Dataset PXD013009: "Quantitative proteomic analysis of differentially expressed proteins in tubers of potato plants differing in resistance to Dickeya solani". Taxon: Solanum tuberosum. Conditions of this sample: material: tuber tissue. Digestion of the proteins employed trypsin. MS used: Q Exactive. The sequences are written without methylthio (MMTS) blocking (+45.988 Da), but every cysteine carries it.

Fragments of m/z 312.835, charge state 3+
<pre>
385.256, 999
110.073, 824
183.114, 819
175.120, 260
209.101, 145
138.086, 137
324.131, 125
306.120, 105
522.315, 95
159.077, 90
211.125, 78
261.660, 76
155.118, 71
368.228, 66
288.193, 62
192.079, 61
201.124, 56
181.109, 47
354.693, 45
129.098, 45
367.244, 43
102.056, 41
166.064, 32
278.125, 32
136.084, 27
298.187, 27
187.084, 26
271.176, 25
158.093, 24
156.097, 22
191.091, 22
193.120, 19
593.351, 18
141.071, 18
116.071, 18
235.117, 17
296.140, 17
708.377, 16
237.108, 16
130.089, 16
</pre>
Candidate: EVDAHPIR [0.99]
Formula: C40H65N13O13 | Theoretical neutral mass: 935.4825 Da | Matched intensity: 62% | Cleavages seen: 5 of 7 | Protein: Tr-type G domain-containing protein (KY290_033912, A0ABQ7U3L4) | Order taken from the database: E1-V2, P6-I7
Assigned peaks:
<pre>
385.256, 999 y3
110.073, 824 H immonium
183.114, 819 none
175.120, 260 y1
209.101, 145 int AH
138.086, 137 none
324.131, 125 int DAH
306.120, 105 none
522.315, 95 y4
159.077, 90 none
211.125, 78 none
261.660, 76 y4 2+
155.118, 71 none
368.228, 66 y3-NH3
288.193, 62 none
192.079, 61 none
201.124, 56 a2
181.109, 47 int AH-CO
354.693, 45 y6 2+
129.098, 45 none
367.244, 43 y3-H2O
102.056, 41 a1
166.064, 32 none
278.125, 32 none
136.084, 27 none
298.187, 27 none
187.084, 26 none
271.176, 25 y2-NH3
158.093, 24 y1-NH3
156.097, 22 none
191.091, 22 none
193.120, 19 none
593.351, 18 y5
141.071, 18 none
116.071, 18 none
235.117, 17 int HP
296.140, 17 none
708.377, 16 y6
237.108, 16 none
130.089, 16 none
</pre>